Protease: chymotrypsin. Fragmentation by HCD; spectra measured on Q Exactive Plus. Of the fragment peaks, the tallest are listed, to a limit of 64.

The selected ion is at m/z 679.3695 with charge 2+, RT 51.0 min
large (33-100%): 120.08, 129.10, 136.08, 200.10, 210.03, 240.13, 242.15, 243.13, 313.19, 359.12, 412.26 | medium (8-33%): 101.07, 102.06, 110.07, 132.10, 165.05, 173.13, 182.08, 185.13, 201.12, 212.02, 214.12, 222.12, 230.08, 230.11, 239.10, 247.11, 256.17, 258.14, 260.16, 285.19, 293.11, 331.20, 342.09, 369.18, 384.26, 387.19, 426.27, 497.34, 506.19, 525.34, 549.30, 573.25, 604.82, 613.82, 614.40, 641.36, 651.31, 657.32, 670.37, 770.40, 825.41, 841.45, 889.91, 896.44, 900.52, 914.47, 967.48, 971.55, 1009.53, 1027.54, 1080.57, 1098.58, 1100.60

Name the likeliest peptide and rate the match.
EKEADAKAAIAQL
Assignment confidence: secure, 99%
Close rivals: none in contention

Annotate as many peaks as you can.
240.13: b2-H2O, 313.19: y3-H2O, 242.15: y2-H2O, 243.13: y2-NH3, 260.16: y2, 1027.54: b10, 384.26: int KAAI, 1098.58: b11, 426.27: y4-H2O, 1100.60: y11, 387.19: b3, 102.06: a1, 670.37: p-H2O++, 1009.53: b10-H2O, 1080.57: b11-H2O, 101.07: imm(Q), 896.44: b9-H2O, 825.41: b8-H2O, 369.18: b3-H2O, 258.14: b2, 604.82: b12-H2O++, 331.20: y3, 132.10: y1, 971.55: y10, 613.82: b12++, 900.52: y9, 573.25: b5, 256.17: int AAI

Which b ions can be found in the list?
b2, b3, b5, b10, b11 and b12.

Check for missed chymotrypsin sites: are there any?
No site was missed.